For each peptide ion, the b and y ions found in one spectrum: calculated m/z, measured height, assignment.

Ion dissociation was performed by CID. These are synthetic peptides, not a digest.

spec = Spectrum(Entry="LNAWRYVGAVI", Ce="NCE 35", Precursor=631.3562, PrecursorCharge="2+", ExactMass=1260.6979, mz=np.array([228.134, 231.170, 299.171, 302.207, 321.180, 359.229, 389.235, 402.711, 452.245, 458.297, 480.756, 482.274, 485.251, 516.275, 517.793, 565.809, 574.814, 621.361, 641.352, 777.462, 804.415, 903.484, 960.505, 963.541, 1031.542, 1034.578, 1130.611, 1148.621]), rel_int=np.array([8, 10, 2, 1, 1, 5, 1, 1, 2, 3, 1, 1, 2, 47, 3, 100, 2, 3, 3, 4, 5, 25, 4, 4, 39, 5, 5, 1]), assignment=["b2+", "y2+", "b3+", "y3+", "b5++", "y4+", "y7++", "b6++", "b7++", "y5+", "b8++", "y8++", "b4+", "b9++", "y9++", "b10++", "y10++", "y6+", "b5+", "y7+", "b6+", "b7+", "b8+", "y8+", "b9+", "y9+", "b10+", "y10+"])

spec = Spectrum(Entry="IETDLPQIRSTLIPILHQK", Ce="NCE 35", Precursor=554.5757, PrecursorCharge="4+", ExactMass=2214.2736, mz=np.array([213.471, 243.134, 245.822, 263.161, 275.171, 319.703, 321.211, 344.182, 354.894, 368.229, 412.230, 424.771, 435.938, 459.209, 473.633, 481.313, 516.319, 525.314, 548.670, 572.293, 575.353, 577.314, 624.707, 627.838, 638.398, 653.404, 669.345, 684.380, 690.397, 701.404, 709.946, 735.451, 740.922, 789.448, 797.404, 822.501, 845.991, 848.535, 879.043, 902.533, 910.488, 936.557, 961.619, 1066.589, 1149.699, 1153.621, 1254.669, 1305.800, 1367.753, 1418.884, 1480.837, 1690.974]), rel_int=np.array([1, 25, 1, 1, 2, 1, 1, 2, 1, 100, 4, 4, 1, 2, 1, 1, 1, 13, 1, 3, 1, 1, 13, 6, 4, 3, 1, 23, 2, 21, 1, 51, 9, 1, 1, 9, 1, 2, 2, 1, 2, 1, 1, 1, 1, 1, 1, 1, 1, 1, 1, 1]), assignment=["y5+++", "b2+", "y6+++", "y4++", "y2+", "y5++", "y8+++", "b3+", "y9+++", "y6++", "y3+", "y7++", "y11+++", "b4+", "y12+++", "y8++", "y13+++", "y4+", "y14+++", "b5+", "y10++", "b10++", "y16+++", "b11++", "y5+", "y11++", "b6+", "b12++", "b18+++", "y18+++", "y12++", "y6+", "b13++", "b14++", "b7+", "y14++", "b15++", "y7+", "y15++", "b16++", "b8+", "y16++", "y8+", "b9+", "y10+", "b10+", "b11+", "y11+", "b12+", "y12+", "b13+", "b15+"])

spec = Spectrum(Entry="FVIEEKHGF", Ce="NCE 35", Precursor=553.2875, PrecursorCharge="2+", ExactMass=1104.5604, mz=np.array([166.086, 223.108, 247.144, 309.156, 360.167, 360.228, 373.677, 373.708, 430.219, 442.237, 470.748, 479.753, 488.262, 489.271, 617.304, 618.313, 746.347, 746.408, 859.431, 883.467, 940.489, 958.499]), rel_int=np.array([2, 6, 42, 1, 21, 21, 1, 1, 100, 6, 20, 42, 14, 10, 25, 11, 50, 50, 95, 1, 1, 2]), assignment=["y1+", "y2+", "b2+", "y5++", "y3+", "b3+", "y6++", "b6++", "y7++", "b7++", "b8++", "y8++", "y4+", "b4+", "y5+", "b5+", "y6+", "b6+", "y7+", "b7+", "b8+", "y8+"])

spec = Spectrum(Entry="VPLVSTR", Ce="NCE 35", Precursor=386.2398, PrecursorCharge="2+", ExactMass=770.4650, mz=np.array([175.119, 197.128, 276.167, 288.179, 310.213, 336.706, 363.199, 409.281, 462.267, 496.313, 575.351, 597.361, 672.404]), rel_int=np.array([1, 8, 1, 3, 7, 100, 12, 4, 12, 1, 27, 1, 7]), assignment=["y1+", "b2+", "y2+", "y5++", "b3+", "y6++", "y3+", "b4+", "y4+", "b5+", "y5+", "b6+", "y6+"])

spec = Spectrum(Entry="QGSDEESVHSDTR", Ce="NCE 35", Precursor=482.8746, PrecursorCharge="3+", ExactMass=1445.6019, mz=np.array([175.119, 186.087, 273.119, 276.167, 308.146, 357.680, 388.146, 391.194, 401.196, 465.717, 517.189, 528.715, 530.239, 586.229, 587.752, 615.284, 631.268, 636.752, 646.231, 659.779, 714.353, 733.263, 801.385, 832.332, 930.428, 1059.470, 1171.450]), rel_int=np.array([1, 1, 1, 66, 12, 9, 3, 1, 45, 100, 1, 1, 21, 51, 21, 6, 8, 2, 1, 14, 1, 1, 1, 1, 1, 1, 1]), assignment=["y1+", "b2+", "b3+", "y2+", "y5++", "y6++", "b4+", "y3+", "y7++", "y8++", "b5+", "b10++", "y9++", "b11++", "y10++", "y5+", "y11++", "b12++", "b6+", "y12++", "y6+", "b7+", "y7+", "b8+", "y8+", "y9+", "b11+"])

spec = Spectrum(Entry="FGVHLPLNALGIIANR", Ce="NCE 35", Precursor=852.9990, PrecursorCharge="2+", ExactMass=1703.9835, mz=np.array([289.162, 304.166, 360.199, 414.259, 439.748, 441.224, 471.280, 473.283, 475.266, 527.822, 554.309, 560.319, 576.348, 586.367, 616.861, 643.389, 651.361, 673.403, 701.420, 708.922, 750.954, 756.473, 764.445, 765.943, 779.465, 827.510, 878.488, 941.553, 949.525, 1054.637, 1062.609, 1119.631, 1151.690, 1232.715, 1264.774, 1345.799, 1401.833, 1416.836, 1500.901, 1530.879, 1557.922]), rel_int=np.array([1, 1, 2, 1, 1, 10, 1, 5, 1, 7, 54, 1, 1, 1, 1, 7, 1, 1, 7, 1, 1, 4, 2, 1, 1, 4, 2, 5, 2, 2, 4, 1, 100, 4, 17, 2, 1, 1, 1, 1, 1]), assignment=["y2+", "b3+", "y3+", "y8++", "b8++", "b4+", "y9++", "y4+", "b9++", "y10++", "b5+", "b11++", "y11++", "y5+", "b12++", "y6+", "b6+", "b13++", "y13++", "b14++", "y14++", "y7+", "b7+", "b15++", "y15++", "y8+", "b8+", "y9+", "b9+", "y10+", "b10+", "b11+", "y11+", "b12+", "y12+", "b13+", "y13+", "b14+", "y14+", "b15+", "y15+"])

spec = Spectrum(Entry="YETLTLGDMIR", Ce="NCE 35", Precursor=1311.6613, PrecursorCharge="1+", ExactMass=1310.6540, mz=np.array([419.243, 534.270, 591.292, 608.293, 704.376, 721.377, 778.398, 805.424, 893.425, 918.508, 1019.555, 1024.466, 1137.550, 1148.598]), rel_int=np.array([29, 3, 2, 1, 5, 2, 1, 4, 4, 7, 100, 2, 1, 3]), assignment=["y3+", "y4+", "y5+", "b5+", "y6+", "b6+", "b7+", "y7+", "b8+", "y8+", "y9+", "b9+", "b10+", "y10+"])

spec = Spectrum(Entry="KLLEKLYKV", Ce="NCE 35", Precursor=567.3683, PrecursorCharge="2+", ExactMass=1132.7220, mz=np.array([242.186, 246.181, 306.708, 355.270, 363.250, 390.237, 409.245, 444.781, 446.779, 484.313, 503.321, 508.829, 522.329, 612.408, 650.424, 725.492, 779.466, 888.555, 892.550, 1005.634, 1016.650]), rel_int=np.array([2, 4, 1, 2, 1, 1, 5, 3, 1, 12, 12, 100, 5, 3, 6, 4, 5, 15, 16, 14, 1]), assignment=["b2+", "y2+", "b5++", "b3+", "b6++", "y6++", "y3+", "b7++", "y7++", "b4+", "y8++", "b8++", "y4+", "b5+", "y5+", "b6+", "y6+", "b7+", "y7+", "y8+", "b8+"])

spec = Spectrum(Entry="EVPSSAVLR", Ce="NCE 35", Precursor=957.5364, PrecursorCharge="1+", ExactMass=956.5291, mz=np.array([288.203, 326.171, 387.271, 413.203, 458.309, 500.235, 545.341, 571.272, 632.373, 670.341, 729.425, 783.425, 828.494]), rel_int=np.array([1, 1, 2, 1, 4, 1, 5, 7, 1, 8, 19, 3, 100]), assignment=["y2+", "b3+", "y3+", "b4+", "y4+", "b5+", "y5+", "b6+", "y6+", "b7+", "y7+", "b8+", "y8+"])

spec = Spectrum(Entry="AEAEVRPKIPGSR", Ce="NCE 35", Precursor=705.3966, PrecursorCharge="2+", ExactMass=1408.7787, mz=np.array([201.087, 262.151, 272.124, 319.172, 329.206, 377.198, 401.167, 416.225, 500.235, 505.317, 529.309, 546.314, 569.838, 605.357, 618.341, 656.336, 657.404, 753.389, 754.457, 881.484, 910.558, 994.568, 1009.627, 1091.621, 1138.669, 1148.642, 1209.706, 1235.674]), rel_int=np.array([1, 1, 1, 1, 1, 1, 3, 15, 2, 66, 3, 1, 1, 100, 1, 15, 5, 1, 33, 5, 1, 18, 1, 1, 1, 1, 1, 5]), assignment=["b2+", "y2+", "b3+", "y3+", "y6++", "b7++", "b4+", "y4+", "b5+", "y9++", "y5+", "b10++", "y10++", "y11++", "b12++", "b6+", "y6+", "b7+", "y7+", "b8+", "y8+", "b9+", "y9+", "b10+", "y10+", "b11+", "y11+", "b12+"])

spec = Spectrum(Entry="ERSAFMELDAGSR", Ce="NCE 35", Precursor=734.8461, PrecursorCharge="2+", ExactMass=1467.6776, mz=np.array([262.151, 286.151, 319.172, 373.183, 374.185, 390.210, 426.189, 444.220, 482.731, 505.237, 513.240, 540.245, 591.289, 592.274, 604.274, 618.321, 670.325, 722.329, 747.363, 851.372, 878.404, 964.456, 1025.472, 1079.483, 1096.509, 1150.520, 1183.541, 1207.541, 1294.573]), rel_int=np.array([1, 4, 2, 6, 1, 100, 1, 1, 1, 5, 1, 1, 2, 1, 2, 14, 63, 4, 6, 14, 7, 4, 6, 96, 5, 4, 12, 2, 3]), assignment=["y2+", "b2+", "y3+", "b3+", "y7++", "y4+", "b7++", "b4+", "b8++", "y5+", "y9++", "b9++", "b5+", "y11++", "b11++", "y6+", "y12++", "b6+", "y7+", "b7+", "y8+", "b8+", "y9+", "b9+", "y10+", "b10+", "y11+", "b11+", "b12+"])

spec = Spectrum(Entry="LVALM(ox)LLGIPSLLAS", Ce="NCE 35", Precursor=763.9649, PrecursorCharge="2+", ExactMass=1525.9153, mz=np.array([284.197, 290.171, 397.281, 403.255, 490.287, 544.316, 587.340, 657.400, 700.424, 770.484, 827.506, 870.529, 940.590, 983.614, 1037.643, 1124.675, 1130.649, 1237.759, 1243.733, 1350.843, 1413.839]), rel_int=np.array([1, 2, 5, 3, 9, 24, 100, 42, 27, 6, 5, 12, 86, 8, 2, 2, 1, 4, 1, 5, 1]), assignment=["b3+", "y3+", "b4+", "y4+", "y5+", "b5+", "y6+", "b6+", "y7+", "b7+", "b8+", "y9+", "b9+", "y10+", "b10+", "b11+", "y11+", "b12+", "y12+", "b13+", "y14+"])